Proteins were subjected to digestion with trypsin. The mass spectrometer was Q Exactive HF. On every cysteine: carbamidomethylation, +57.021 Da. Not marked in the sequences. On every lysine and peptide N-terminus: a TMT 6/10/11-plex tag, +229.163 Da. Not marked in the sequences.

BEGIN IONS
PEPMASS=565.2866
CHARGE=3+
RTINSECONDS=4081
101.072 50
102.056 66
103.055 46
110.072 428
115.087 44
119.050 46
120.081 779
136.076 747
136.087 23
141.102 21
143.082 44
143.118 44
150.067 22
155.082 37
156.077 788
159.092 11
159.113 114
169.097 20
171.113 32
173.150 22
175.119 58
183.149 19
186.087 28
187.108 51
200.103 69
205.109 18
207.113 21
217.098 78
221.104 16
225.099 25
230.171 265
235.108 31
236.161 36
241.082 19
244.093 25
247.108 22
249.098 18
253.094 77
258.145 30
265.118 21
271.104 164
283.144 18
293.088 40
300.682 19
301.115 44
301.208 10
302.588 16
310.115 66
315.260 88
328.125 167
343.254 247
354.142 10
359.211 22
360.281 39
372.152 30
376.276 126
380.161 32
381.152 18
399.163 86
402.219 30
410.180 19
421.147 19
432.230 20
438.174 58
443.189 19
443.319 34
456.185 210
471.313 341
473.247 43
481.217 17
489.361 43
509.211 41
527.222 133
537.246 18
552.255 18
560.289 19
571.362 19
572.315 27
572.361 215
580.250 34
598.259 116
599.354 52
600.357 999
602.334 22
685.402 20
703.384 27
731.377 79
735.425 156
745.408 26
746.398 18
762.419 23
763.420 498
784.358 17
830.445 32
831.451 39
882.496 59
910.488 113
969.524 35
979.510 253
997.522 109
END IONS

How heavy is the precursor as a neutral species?
Multiplying (m/z − 1.00728) by 3 gives a neutral mass of 1692.838 Da.

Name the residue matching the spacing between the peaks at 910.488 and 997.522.
Taking the difference yields 87.034, in agreement with serine (S), residue mass 87.032.

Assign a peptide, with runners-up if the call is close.
LQEYFSVAAGAGDH
Est. probability: 0.99
Runners-up: none

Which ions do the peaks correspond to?
imm Q: 101.07
imm E: 102.06
imm H: 110.07
int AA-CO: 115.09
imm F: 120.08
imm Y: 136.08
int AA: 143.08
int VA-CO: 143.12
y1+: 156.08
int SV-CO: 159.11
int SV-H2O: 169.10
int VA: 171.11
int GAG: 186.09
int SV: 187.11
int AAG: 200.10
int FS-CO: 207.11
int FS-H2O: 217.10
intact tag: 230.17
int FS: 235.11
int AGD: 244.09
y2-H2O+: 253.09
int SVA: 258.15
y2+: 271.10
int GAGD: 301.12
y3-H2O+: 310.12
a1+: 315.26
y3+: 328.13
b1+: 343.25
y4-H2O+: 381.15
y4+: 399.16
y5-H2O+: 438.17
a2+: 443.32
y5+: 456.19
b2+: 471.31
y6-H2O+: 509.21
y6+: 527.22
a3+: 572.36
y7-H2O+: 580.25
y7+: 598.26
b3+: 600.36
a4+: 735.43
b4-H2O+: 745.41
b4-NH3+: 746.40
b4+: 763.42
y9+: 784.36
a5+: 882.50
b5+: 910.49
a6+: 969.52
b6-H2O+: 979.51
b6+: 997.52

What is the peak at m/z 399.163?
m/z 399.163 represents y4+, namely the last 4 residues (AGDH), charge 1+.